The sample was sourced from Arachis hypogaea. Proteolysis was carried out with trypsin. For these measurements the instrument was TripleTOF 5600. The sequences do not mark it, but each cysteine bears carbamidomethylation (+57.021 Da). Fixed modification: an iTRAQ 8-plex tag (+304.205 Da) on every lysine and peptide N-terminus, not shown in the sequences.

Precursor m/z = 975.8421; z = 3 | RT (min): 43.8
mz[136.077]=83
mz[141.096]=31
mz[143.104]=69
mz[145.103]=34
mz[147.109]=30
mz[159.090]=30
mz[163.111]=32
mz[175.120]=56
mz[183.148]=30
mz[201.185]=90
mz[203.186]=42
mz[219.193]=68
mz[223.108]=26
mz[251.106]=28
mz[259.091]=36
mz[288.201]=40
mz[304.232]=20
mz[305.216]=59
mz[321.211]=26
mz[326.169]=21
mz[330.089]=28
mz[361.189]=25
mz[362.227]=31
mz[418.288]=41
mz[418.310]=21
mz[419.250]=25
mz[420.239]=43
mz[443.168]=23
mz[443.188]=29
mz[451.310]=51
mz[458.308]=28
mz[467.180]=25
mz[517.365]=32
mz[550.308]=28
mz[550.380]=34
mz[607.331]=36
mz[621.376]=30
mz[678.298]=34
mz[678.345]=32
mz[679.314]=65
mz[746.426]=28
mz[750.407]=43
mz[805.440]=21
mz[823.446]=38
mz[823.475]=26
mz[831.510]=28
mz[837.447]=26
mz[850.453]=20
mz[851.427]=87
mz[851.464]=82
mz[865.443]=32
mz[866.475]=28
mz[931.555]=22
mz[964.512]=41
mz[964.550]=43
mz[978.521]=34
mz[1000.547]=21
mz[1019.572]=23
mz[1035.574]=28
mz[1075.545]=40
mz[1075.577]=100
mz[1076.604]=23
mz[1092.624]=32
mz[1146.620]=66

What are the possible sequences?
* TSGGPFIATSYDYDAPIDEYGIIR (99%)

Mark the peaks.
136.077 (imm. Y), 175.120 (y1), 288.201 (y2), 326.169 (int. PID), 458.308 (y4), 467.180 (int. TSYD), 550.308 (b3), 607.331 (b4), 621.376 (y5), 750.407 (y6), 851.464 (b6), 865.443 (y7), 964.550 (b7), 978.521 (y8), 1035.574 (b8), 1075.577 (y9), 1146.620 (y10)

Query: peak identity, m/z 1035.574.
m/z 1035.574 is labelled b8, which refers to the first 8 residues (TSGGPFIA), charge 1+.

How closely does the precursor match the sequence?
Against the calculated m/z of 975.8202, the error is +22.5 ppm.